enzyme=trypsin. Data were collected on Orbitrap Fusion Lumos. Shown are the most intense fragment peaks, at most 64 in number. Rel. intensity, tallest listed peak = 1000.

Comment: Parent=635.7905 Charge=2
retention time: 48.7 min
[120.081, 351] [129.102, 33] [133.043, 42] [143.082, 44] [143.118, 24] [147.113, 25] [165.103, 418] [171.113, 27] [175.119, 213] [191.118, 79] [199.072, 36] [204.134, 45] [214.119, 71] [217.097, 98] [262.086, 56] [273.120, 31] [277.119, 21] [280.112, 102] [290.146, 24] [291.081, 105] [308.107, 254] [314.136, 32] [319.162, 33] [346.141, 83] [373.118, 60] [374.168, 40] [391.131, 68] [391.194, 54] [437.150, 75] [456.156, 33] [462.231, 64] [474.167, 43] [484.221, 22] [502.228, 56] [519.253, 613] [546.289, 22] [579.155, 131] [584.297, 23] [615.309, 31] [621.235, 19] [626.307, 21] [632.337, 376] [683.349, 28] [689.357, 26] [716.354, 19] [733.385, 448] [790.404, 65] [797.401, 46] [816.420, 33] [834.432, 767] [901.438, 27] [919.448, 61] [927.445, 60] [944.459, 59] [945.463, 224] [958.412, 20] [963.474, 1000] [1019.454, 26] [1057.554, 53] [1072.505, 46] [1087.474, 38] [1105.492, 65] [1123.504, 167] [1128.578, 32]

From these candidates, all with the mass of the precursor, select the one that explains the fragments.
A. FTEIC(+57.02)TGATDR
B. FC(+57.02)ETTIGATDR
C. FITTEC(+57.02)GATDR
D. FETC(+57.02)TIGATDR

B, FC(+57.02)ETTIGATDR. Totals of matched b and y ions: 6 for A, 12 for B, 6 for C and 9 for D.

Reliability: high
Labelled peaks: 175.119: y(1); 290.146: y(2); 391.194: y(3); 462.231: y(4); 519.253: y(5); 632.337: y(6); 733.385: y(7); 834.432: y(8); 963.474: y(9); 1123.504: y(10); 308.107: b(2); 437.150: b(3); 273.120: y(2)-NH3; 374.168: y(3)-NH3; 502.228: y(5)-NH3; 615.309: y(6)-NH3; 716.354: y(7)-NH3; 816.420: y(8)-H2O; 945.463: y(9)-H2O; 1105.492: y(10)-H2O; 621.235: b(5)-H2O; 280.112: a(2); 143.118: internal IG-CO; 171.113: internal IG; 373.118: internal C(+57.02)ET-H2O; 391.131: internal C(+57.02)ET; 120.081: immonium F; 133.043: immonium C(cam)